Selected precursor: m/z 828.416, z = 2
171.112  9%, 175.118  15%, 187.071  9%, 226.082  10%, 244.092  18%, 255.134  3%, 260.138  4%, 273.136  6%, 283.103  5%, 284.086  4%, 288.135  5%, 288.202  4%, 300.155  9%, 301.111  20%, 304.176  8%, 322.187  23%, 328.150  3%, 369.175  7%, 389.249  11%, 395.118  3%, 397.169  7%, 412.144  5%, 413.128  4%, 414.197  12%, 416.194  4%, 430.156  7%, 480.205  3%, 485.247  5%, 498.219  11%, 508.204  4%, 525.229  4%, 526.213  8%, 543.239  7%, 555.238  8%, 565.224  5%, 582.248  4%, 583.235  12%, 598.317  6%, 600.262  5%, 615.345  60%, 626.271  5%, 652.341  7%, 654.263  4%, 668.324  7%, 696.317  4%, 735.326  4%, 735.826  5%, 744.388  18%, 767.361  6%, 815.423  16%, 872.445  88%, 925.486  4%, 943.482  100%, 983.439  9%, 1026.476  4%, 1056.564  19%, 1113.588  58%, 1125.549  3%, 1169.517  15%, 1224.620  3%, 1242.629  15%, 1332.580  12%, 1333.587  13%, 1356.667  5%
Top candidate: LGENEGLAGAEPETLR - almost certain
Molecular formula: C69H114N20O27 | Calculated monoisotopic mass: 1654.8162 Da | Explained intensity: 74% | Bonds covered: 13 of 15 | Protein match: DUF4139 domain-containing protein (SPO3713, Q5LM51) | Position in protein: 156-171 | Order taken from the database: L1-G2, P12-E13
Peaks accounted for: 171.112 -> b2 | 175.118 -> y1 | 187.071 -> GE internal | 226.082 -> EN-H2O internal | 244.092 -> EN internal | 283.103 -> GEN-H2O internal | 288.202 -> y2 | 300.155 -> b3 | 301.111 -> GEN internal | 328.150 -> PET internal | 389.249 -> y3 | 397.169 -> b4-NH3 | 414.197 -> b4 | 430.156 -> GENE internal | 525.229 -> b5-H2O | 526.213 -> b5-NH3 | 543.239 -> b5 | 582.248 -> b6-H2O | 583.235 -> b6-NH3 | 598.317 -> y5-NH3 | 600.262 -> b6 | 615.345 -> y5 | 696.317 -> b7-NH3 | 744.388 -> y6 | 767.361 -> b8-NH3 | 815.423 -> y7 | 872.445 -> y8 | 943.482 -> y9 | 1056.564 -> y10 | 1113.588 -> y11 | 1224.620 -> y12-H2O | 1242.629 -> y12 | 1356.667 -> y13

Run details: Species in the dataset: Alteromonas macleodii and Ruegeria pomeroyi DSS-3. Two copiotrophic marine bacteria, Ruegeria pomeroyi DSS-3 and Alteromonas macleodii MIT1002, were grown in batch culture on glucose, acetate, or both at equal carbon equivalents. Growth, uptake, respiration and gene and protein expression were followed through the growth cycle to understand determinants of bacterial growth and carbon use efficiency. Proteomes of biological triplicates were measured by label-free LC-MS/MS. The sample: strain: DSS-3; material: cells; medium: acetate. Protein digestion was performed with trypsin. Instrument of acquisition: Orbitrap Fusion.